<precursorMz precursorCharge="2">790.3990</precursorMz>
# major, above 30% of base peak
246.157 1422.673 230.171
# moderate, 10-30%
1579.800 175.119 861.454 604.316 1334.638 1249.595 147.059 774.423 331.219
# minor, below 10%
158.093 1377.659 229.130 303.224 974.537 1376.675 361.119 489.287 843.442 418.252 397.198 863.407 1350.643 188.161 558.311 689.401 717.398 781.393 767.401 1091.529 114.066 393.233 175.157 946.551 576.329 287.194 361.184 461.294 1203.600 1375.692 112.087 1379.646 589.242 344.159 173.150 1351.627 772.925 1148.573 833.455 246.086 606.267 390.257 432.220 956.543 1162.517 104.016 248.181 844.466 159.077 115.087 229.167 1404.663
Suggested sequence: (tmt)-TSAS(fo)IGSLC(pam)ADAR (90%)
Mods: a TMT 6/10/11-plex tag on the N-terminus, formylation on S4 and propionamide on C9 | Calculated mass: 1578.7875 Da | Precursor mass error: -2.5 ppm | Cleavages seen: 12 of 12 | Observed mass: 1578.783 Da | Order not fixed by the main ion series: none
What each peak is: 112.087 immonium R-NH3, 158.093 y1-NH3, 159.077 internal-SA, 175.119 y1, 229.130 y2-NH3, 230.171 intact tag, 246.157 y2, 303.224 a1, 331.219 b1, 344.159 y3-NH3, 361.119 internal-C(pam)AD, 361.184 y3, 390.257 a2, 418.252 b2, 432.220 y4, 461.294 a3, 489.287 b3, 589.242 y5-NH3, 604.316 b4, 606.267 y5, 689.401 a5, 717.398 b5, 774.423 b6, 781.393 prec-H2O++, 833.455 a7, 843.442 b7-H2O, 861.454 b7, 863.407 y8, 974.537 b8, 1091.529 y10, 1148.573 b9, 1249.595 y12, 1334.638 b11, 1579.800 prec

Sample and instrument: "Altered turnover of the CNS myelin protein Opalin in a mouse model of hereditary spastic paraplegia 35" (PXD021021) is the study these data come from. The sample derives from Mus musculus. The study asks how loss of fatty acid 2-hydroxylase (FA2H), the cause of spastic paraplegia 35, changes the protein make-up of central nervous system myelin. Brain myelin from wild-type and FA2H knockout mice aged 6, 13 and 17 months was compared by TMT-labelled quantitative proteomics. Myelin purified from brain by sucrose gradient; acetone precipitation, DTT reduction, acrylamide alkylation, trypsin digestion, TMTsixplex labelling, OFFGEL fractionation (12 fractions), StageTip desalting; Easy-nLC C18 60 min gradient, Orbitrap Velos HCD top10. Conditions of this sample: material: brain myelin; mixed conditions: wild type and FA2H knockout at 6, 13 and 17 months. The peptides come from proteins digested with trypsin. Instrument of acquisition: LTQ Orbitrap Velos. Multiply charged fragments may be listed at their singly charged m/z, since the data were charge-deconvoluted.